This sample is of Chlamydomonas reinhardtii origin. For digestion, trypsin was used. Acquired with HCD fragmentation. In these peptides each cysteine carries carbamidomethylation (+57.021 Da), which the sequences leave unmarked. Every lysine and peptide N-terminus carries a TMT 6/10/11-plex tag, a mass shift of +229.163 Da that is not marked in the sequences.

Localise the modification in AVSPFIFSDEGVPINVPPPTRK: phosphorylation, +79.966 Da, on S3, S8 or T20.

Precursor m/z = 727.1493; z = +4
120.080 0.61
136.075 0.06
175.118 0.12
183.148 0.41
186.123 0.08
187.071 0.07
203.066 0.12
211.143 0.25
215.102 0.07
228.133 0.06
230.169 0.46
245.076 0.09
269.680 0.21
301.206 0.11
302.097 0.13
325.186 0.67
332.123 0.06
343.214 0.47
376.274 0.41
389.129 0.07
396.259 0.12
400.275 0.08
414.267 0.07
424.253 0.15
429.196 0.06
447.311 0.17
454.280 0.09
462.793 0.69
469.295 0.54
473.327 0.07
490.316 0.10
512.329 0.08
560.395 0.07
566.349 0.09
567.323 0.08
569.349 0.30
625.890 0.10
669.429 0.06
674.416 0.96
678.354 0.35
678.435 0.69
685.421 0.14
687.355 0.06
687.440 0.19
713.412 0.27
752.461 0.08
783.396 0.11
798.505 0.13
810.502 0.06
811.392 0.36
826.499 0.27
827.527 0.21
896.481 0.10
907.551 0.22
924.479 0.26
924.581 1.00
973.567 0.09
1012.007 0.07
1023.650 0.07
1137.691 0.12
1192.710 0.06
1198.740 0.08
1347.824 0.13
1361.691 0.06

Take b5 at 811.392 and b6 at 924.479: this evidence fits S3 and not S8. y6^2 at 462.793, y10^2 at 674.416 and y6 at 924.581 will fit S3 but will not fit T20. AVS(ph)PFIFSDEGVPINVPPPTRK, with S3 as the site.

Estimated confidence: confident, 99%
What each peak is:
120.080: immonium F
183.148: int. PI-CO
187.071: int. EG
203.066: int. SD
211.143: int. PI
228.133: int. IN
230.169: whole tag
245.076: int. DE
301.206: b1
302.097: int. DEG
325.186: int. PIN
376.274: y1
389.129: int. SDEG
400.275: b2
414.267: y5^2
424.253: int. VPIN
454.280: y6-NH3^2
462.793: y6^2
469.295: b3-H3PO4
512.329: y7^2
566.349: b4-H3PO4
569.349: y8^2
625.890: y9^2
674.416: y10^2
713.412: b5-H3PO4
752.461: y12^2
783.396: a5
810.502: y5-NH3
811.392: b5
826.499: b6-H3PO4
827.527: y5
896.481: a6
907.551: y6-NH3
924.479: b6
924.581: y6
973.567: b7-H3PO4
1023.650: y7
1137.691: y8
1347.824: y10
1361.691: b11-H3PO4